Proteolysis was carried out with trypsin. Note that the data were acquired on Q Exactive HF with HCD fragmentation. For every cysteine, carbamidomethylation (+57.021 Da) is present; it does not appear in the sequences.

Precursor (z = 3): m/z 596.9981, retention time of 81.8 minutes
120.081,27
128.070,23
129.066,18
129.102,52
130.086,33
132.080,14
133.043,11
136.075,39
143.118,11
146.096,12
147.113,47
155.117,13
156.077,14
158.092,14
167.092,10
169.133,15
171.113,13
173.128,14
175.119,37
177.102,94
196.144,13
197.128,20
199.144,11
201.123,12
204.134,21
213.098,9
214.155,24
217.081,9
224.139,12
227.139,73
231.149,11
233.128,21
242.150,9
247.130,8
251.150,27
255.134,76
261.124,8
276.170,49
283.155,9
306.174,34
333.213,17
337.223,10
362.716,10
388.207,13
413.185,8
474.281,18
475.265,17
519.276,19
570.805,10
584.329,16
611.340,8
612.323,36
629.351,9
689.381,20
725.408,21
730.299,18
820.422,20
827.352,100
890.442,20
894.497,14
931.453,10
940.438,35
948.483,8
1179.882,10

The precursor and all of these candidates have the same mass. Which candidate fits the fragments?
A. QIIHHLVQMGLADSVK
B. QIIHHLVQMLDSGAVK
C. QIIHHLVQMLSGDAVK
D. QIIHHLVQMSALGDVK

Candidate A. Matched b and y ions: 8 for A, 6 for B, 6 for C and 6 for D.

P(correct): 99%
Peak identities:
y1-H2O+ 129.102
y1-NH3+ 130.086
y1+ 147.113
a2+ 214.155
b2-H2O+ 224.139
b2+ 242.150
b5-H2O++ 306.174
y3+ 333.213
b3-H2O+ 337.223
b6-H2O++ 362.716
int IHH 388.207
b4-H2O+ 474.281
b4-NH3+ 475.265
y5+ 519.276
b10-NH3++ 570.805
b5-H2O+ 611.340
b5-NH3+ 612.323
b5+ 629.351
y7+ 689.381
b6-NH3+ 725.408
y8+ 820.422
y9-NH3+ 931.453
y9+ 948.483